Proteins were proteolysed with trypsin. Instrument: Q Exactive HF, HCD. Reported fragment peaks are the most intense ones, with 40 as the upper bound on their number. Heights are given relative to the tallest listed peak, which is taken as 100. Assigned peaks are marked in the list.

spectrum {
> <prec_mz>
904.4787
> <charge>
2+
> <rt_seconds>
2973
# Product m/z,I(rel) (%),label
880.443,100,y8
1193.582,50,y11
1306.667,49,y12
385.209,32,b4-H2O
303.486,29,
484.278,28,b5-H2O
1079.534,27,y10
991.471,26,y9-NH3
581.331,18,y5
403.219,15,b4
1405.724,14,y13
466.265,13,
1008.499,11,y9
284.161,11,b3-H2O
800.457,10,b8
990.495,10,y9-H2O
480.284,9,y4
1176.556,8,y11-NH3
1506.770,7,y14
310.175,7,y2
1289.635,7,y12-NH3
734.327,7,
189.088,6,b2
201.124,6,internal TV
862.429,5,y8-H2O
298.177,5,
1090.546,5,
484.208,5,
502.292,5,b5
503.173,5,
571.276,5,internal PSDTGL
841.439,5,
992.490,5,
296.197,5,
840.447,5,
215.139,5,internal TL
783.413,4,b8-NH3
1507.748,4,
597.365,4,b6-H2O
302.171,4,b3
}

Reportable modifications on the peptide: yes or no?
No, none to report.

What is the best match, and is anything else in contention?
STLTVLNAQPSDTGLYK
Confidence: 99%

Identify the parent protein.
PDGF- and VEGF-receptor related, isoform J (Pvr, E1JHB7), residues 396 to 412 (not unique: other genes encoding it, 2).

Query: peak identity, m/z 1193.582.
At m/z 1193.582 the ion is y11, which denotes the last 11 residues (NAQPSDTGLYK), charge 1+.

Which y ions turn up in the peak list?
y2, y4, y5, y8, y9, y10, y11, y12, y13 and y14.